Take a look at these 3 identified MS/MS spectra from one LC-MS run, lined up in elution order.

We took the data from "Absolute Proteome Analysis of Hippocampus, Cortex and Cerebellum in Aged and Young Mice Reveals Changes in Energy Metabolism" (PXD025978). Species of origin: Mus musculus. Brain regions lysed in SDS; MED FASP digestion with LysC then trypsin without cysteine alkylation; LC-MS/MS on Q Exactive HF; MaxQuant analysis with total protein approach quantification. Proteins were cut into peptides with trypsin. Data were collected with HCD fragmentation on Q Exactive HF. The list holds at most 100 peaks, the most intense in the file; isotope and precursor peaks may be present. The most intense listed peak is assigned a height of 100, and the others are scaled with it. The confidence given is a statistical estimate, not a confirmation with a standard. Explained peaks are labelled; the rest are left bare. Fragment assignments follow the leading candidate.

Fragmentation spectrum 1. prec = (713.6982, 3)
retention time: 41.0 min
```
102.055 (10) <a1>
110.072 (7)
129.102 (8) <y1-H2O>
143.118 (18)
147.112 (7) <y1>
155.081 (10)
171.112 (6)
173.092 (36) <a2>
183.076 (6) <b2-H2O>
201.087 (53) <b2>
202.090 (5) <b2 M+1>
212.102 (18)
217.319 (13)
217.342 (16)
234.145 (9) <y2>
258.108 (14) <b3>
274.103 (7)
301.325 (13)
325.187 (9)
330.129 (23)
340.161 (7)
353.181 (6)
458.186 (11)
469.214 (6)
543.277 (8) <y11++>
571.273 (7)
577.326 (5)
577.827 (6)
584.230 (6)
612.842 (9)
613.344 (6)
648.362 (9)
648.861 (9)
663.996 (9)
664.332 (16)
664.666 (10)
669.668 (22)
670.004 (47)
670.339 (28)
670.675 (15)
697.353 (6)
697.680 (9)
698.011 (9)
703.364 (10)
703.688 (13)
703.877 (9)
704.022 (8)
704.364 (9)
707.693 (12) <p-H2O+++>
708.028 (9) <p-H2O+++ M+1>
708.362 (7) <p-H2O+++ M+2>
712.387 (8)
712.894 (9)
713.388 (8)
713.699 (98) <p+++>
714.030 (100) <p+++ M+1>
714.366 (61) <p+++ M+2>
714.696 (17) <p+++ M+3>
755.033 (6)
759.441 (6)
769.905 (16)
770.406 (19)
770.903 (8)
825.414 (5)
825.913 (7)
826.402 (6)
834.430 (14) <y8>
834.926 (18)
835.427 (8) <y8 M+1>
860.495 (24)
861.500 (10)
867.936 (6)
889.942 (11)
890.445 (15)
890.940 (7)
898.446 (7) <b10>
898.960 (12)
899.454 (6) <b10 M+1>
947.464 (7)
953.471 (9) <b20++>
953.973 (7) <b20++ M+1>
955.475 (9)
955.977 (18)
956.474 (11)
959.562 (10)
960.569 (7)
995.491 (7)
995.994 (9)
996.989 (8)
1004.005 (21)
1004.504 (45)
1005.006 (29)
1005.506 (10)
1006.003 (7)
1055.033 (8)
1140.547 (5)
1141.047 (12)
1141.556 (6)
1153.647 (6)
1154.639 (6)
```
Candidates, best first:
- (ac)-SAGASATGPRRGPPGLEEATSK, 90%
Elemental formula: C88H147N29O33
Cleavages seen: 7 of 21
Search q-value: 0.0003
Protein's organism: Mus musculus
Residues whose order the peaks leave open: S1-A2, A4-R10, G12-P14, G15-T20
Probably co-isolated: AEEAGIGDTPNQEDQAAGHVTQARVASK, 4+, precursor 713.35. Ions: b3 330.129, b5 458.186, b6 571.273, y7 759.441, y8 860.495, y9 959.562, y11 1153.647

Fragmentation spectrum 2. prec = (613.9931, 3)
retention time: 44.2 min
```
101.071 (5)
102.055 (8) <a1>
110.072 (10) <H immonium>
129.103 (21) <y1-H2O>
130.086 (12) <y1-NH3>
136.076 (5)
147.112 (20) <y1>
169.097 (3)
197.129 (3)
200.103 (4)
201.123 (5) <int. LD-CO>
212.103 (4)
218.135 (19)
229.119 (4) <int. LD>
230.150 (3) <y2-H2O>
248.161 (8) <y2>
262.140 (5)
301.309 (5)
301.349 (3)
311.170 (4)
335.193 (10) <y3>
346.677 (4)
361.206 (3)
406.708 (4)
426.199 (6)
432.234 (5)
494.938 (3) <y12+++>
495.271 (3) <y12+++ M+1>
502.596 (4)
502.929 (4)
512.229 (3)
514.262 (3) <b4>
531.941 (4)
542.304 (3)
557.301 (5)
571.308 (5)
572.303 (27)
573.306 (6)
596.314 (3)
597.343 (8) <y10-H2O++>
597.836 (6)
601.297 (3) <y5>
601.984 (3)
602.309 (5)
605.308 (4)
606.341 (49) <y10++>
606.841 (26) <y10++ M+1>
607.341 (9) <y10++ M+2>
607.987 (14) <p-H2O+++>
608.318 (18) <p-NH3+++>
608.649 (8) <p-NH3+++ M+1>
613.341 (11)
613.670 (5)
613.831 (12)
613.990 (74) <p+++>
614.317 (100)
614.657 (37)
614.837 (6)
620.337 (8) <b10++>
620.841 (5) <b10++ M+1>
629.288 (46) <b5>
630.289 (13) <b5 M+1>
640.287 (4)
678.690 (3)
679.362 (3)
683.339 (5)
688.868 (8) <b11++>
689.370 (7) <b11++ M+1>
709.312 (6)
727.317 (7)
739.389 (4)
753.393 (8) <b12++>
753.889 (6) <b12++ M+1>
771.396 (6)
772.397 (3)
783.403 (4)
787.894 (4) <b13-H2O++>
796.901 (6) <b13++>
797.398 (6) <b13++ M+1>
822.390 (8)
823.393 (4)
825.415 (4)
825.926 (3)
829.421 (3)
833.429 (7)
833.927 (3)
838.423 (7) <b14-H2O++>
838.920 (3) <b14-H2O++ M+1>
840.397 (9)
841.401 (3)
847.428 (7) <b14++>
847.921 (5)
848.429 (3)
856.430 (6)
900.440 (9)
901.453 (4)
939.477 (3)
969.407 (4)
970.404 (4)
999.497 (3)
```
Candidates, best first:
- ELDRDLRLVEHESTK, 99%
Elemental formula: C77H130N24O28
Cleavages seen: 8 of 14
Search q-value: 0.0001
Protein's organism: Mus musculus
Residues whose order the peaks leave open: E1-D3, L6-E10

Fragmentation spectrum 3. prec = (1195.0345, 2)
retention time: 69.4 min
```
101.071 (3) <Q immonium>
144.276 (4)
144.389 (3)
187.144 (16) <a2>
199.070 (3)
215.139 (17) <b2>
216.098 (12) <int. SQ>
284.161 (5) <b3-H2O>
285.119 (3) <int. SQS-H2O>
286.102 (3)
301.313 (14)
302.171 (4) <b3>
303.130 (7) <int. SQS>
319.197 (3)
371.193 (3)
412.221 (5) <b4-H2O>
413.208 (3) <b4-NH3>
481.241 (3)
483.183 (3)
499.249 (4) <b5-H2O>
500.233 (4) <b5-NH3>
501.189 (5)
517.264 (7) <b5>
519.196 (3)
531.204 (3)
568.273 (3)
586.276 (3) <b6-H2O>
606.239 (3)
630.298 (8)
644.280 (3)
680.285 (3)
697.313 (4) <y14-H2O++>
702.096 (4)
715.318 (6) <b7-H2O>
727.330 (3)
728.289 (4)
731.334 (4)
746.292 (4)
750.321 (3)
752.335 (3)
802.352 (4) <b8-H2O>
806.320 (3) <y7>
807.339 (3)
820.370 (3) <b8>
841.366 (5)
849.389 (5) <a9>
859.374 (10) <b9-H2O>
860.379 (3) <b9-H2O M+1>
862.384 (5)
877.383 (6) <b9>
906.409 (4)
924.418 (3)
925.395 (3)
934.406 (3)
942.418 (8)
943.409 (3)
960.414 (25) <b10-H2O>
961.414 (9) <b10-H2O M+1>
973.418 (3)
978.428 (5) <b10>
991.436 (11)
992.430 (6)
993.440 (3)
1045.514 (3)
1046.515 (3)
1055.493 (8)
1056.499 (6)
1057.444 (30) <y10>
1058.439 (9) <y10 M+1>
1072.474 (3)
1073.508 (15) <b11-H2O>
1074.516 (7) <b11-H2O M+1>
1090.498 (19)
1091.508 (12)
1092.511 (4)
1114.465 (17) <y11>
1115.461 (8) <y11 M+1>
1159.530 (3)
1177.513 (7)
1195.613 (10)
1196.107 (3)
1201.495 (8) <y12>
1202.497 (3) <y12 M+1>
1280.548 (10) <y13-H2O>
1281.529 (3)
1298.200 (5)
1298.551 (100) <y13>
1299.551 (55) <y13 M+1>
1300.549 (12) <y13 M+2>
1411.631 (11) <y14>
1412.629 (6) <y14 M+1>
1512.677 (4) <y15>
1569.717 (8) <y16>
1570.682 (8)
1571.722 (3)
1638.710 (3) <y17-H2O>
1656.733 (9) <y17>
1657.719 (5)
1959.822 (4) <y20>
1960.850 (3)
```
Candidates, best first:
- TLSQSSESGTLPSGPPGHTMEVSC, 99%
Elemental formula: C97H157N27O39S2
Cleavages seen: 13 of 23
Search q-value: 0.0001
Protein's organism: Mus musculus
Residues whose order the peaks leave open: T1-L2, S6-E7, P15-G17, H18-C24